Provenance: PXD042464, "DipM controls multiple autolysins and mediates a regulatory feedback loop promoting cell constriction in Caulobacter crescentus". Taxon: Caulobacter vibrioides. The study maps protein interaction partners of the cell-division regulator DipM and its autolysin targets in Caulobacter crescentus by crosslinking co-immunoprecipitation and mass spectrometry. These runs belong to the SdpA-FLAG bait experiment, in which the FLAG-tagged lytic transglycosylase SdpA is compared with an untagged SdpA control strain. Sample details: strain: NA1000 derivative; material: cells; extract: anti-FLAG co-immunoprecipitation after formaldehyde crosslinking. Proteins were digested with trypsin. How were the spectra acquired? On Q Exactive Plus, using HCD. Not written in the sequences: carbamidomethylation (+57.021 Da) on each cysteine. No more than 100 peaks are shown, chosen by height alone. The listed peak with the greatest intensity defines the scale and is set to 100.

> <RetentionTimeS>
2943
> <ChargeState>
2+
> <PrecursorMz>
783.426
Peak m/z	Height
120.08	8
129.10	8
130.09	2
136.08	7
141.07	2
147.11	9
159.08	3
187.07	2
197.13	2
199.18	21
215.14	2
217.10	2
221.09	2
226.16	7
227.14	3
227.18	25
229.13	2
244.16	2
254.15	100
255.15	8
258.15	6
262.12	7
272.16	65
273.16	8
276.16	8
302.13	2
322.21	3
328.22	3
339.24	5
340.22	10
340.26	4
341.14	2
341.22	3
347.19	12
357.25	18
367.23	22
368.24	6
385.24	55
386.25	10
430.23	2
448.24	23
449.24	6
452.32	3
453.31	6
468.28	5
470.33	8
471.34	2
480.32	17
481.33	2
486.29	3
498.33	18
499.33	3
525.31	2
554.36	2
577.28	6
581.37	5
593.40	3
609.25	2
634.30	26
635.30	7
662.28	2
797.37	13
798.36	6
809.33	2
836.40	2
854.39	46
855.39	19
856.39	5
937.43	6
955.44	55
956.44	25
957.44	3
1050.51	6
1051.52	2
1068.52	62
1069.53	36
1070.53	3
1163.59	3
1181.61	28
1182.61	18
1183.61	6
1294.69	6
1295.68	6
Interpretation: GTILILTGYGETAEK
Confidence in the match: confident
Molecular formula: C70H116N16O24 | Calculated mass: 1564.8348 Da | Explained intensity: 90% | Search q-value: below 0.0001 | Protein match: Lysophospholipase L2 (CCNA_01808, A0A0H3C897) | Protein positions: 75-89 | Taxon: Caulobacter vibrioides | Stretches of unproven order: G1-T2
Labelled peaks: b3-H2O at 254.15, b3 at 272.16, y10 at 1068.52, y9 at 955.44, b4 at 385.24, y8 at 854.39, y10 13C at 1069.53, y11 at 1181.61, y6 at 634.30, internal-IL at 227.18, y9 13C at 956.44, y4 at 448.24, b4-H2O at 367.23, internal-IL-CO at 199.18, y8 13C at 855.39, a4 at 357.25, y11 13C at 1182.61, b5 at 498.33, b5-H2O at 480.32, y7 at 797.37, y3 at 347.19, b4 13C at 386.25, y1 at 147.11, b3-H2O 13C at 255.15, a5 at 470.33, b3 13C at 273.16, y2 at 276.16, y1-H2O at 129.10, y6 13C at 635.30, Y immonium at 136.08, y4 13C at 449.24, y10-H2O at 1050.51, y12 at 1294.69, y7 13C at 798.36, y5 at 577.28, b4-H2O 13C at 368.24, y2-H2O at 258.15, y9-H2O at 937.43, y11 13C2 at 1183.61, internal-ILI at 340.26, b6-H2O at 593.40, y10 13C2 at 1070.53, b2 at 159.08, y11-H2O at 1163.59, y9 13C2 at 957.44, b5 13C at 499.33, internal-TIL at 328.22, y1-NH3 at 130.09, internal-ETA at 302.13, internal-TI at 215.14, a5 13C at 471.34, y10-H2O 13C at 1051.52, b5-H2O 13C at 481.33, y4-H2O at 430.23, a3 at 244.16, internal-GE at 187.07, internal-TI-H2O at 197.13, internal-GY at 221.09, b2-H2O at 141.07